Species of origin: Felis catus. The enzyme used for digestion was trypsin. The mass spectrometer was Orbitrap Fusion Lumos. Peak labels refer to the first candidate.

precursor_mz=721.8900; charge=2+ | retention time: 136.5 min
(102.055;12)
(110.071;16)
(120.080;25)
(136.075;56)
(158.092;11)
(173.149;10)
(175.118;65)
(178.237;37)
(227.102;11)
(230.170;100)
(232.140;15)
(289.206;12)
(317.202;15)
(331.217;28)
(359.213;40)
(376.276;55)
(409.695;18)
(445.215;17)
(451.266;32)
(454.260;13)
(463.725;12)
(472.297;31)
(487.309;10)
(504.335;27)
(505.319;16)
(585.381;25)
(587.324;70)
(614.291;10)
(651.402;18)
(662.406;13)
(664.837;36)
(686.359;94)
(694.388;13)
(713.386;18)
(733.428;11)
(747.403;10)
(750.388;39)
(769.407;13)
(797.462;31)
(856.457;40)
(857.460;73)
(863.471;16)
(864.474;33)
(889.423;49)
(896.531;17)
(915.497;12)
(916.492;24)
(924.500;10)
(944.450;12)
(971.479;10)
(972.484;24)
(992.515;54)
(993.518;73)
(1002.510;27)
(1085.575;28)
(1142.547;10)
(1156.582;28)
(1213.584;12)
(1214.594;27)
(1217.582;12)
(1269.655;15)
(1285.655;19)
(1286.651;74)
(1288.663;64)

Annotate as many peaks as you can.
y1 +R (175.118) | y3 +YL (451.266) | y6 +YLE (856.457) | y7 +D (971.479) | b1 +(+229.16)-E (359.213) | b2 +I (472.297) | b3 +D (587.324) | b4 +Y (750.388) | b5 +L (863.471) | b6 +E (992.515) | y1-NH3 (158.092) | a1 (331.217) | imm E (102.055) | imm Y (136.075) | cleaved tag (230.170)

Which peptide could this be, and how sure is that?
(+229.16)-EIDYLEYLR 99%

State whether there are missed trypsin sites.
No.

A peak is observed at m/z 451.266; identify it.
m/z 451.266 is due to y3, that is, the last 3 residues (YLR), charge 1+.

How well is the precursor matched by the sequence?
Error -0.1 ppm vs. calculated m/z 721.8901.

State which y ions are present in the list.
y1, y3, y6 and y7.